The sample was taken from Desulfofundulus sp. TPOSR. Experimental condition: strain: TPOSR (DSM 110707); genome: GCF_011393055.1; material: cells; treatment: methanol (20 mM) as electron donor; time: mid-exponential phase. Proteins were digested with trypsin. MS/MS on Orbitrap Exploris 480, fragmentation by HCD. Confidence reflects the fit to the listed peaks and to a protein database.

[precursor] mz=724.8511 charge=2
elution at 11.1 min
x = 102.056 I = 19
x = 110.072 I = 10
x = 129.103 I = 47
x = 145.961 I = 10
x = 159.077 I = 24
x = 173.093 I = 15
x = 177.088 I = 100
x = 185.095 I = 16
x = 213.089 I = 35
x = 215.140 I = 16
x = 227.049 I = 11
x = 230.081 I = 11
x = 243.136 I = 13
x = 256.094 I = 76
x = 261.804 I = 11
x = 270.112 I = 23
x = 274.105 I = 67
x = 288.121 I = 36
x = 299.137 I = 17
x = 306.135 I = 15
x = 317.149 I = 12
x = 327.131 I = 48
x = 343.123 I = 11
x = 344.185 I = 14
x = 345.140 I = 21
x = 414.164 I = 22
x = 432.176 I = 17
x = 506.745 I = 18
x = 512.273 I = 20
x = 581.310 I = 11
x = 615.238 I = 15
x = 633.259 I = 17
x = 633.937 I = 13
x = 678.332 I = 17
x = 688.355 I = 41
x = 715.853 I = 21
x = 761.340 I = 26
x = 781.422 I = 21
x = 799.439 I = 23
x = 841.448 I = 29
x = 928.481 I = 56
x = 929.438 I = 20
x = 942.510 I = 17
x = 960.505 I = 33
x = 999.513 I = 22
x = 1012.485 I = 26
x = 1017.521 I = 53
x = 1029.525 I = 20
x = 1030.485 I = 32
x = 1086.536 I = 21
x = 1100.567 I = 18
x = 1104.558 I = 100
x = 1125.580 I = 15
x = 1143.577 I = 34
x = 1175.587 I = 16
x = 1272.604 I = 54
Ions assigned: 177.088: y2+, 306.135: y3+, 688.355: y7+, 960.505: y10+, 1017.521: y11+, 1104.558: y12+, 1175.587: y13+, 274.105: b3+, 345.140: b4+, 432.176: b5+, 633.259: b8+, 761.340: b9+, 929.438: b11+, 1030.485: b12+, 1143.577: b13+, 1272.604: b14+, 159.077: y2-H2O+, 288.121: y3-H2O+, 999.513: y11-H2O+, 1086.536: y12-H2O+, 256.094: b3-H2O+, 327.131: b4-H2O+, 414.164: b5-H2O+, 615.238: b8-H2O+, 1012.485: b12-H2O+, 506.745: b12-H2O++, 678.332: b15-H2O++, 317.149: a4+, 715.853: p-H2O++, 173.093: internal-TA, 215.140: internal-TL, 243.136: internal-LE, 344.185: internal-TLE, 512.273: internal-PATLE, 102.056: immonium E
Possible identities:
* GDTASGGSKPATLETG (confident, 99%)
Elemental formula: C58H97N17O26
Calculated monoisotopic mass: 1447.6791 Da
Error: +5.9 ppm
Bonds covered: 10 of 15
Observed mass: 1447.688 Da
Termini: one end was not made by the enzyme